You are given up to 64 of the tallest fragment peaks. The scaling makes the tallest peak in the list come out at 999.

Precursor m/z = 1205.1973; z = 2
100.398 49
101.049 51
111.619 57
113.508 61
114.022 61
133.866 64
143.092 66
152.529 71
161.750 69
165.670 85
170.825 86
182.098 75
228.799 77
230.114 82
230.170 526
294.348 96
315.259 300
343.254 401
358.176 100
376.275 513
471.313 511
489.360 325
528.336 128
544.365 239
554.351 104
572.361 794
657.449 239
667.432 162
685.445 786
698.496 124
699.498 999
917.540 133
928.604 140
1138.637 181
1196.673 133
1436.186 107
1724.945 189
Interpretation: [TMT6plex]-IQTLPNQNQSQTQPLLK[TMT6plex]
Certainty: 99%
Chemical formula: C100[13C]8H183N27[15N]2O32 | Monoisotopic mass: 2408.3793 Da | Intensity explained: 81% | Cleavages seen: 9 of 16 | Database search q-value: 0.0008 | Protein match: Cell division cycle and apoptosis regulator protein 1 (CCAR1, A0A8C0Q492) | Protein positions: 251-267 | Measured neutral mass: 2408.380 Da | Order not fixed by the main ion series: P5-N8, Q9-Q11, T12-Q13, P14-L15
Peak identities:
ion	m/z
int. QT	230.114
intact tag	230.170
a1	315.259
b1	343.254
y1	376.275
b2	471.313
y2	489.360
a3	544.365
b3-H2O	554.351
b3	572.361
a4	657.449
b4-H2O	667.432
b4	685.445
y4	699.498
y6	928.604
b8	1138.637
prec-NH3(2+)	1196.673
y13	1724.945

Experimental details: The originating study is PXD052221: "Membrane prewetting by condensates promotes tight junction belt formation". Organism of origin: Canis lupus familiaris. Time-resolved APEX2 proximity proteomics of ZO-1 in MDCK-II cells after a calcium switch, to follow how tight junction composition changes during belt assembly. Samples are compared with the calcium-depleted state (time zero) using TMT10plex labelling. Sample conditions: strain: MDCK-II. Protease used: trypsin. For these measurements the instrument was Orbitrap Fusion Lumos.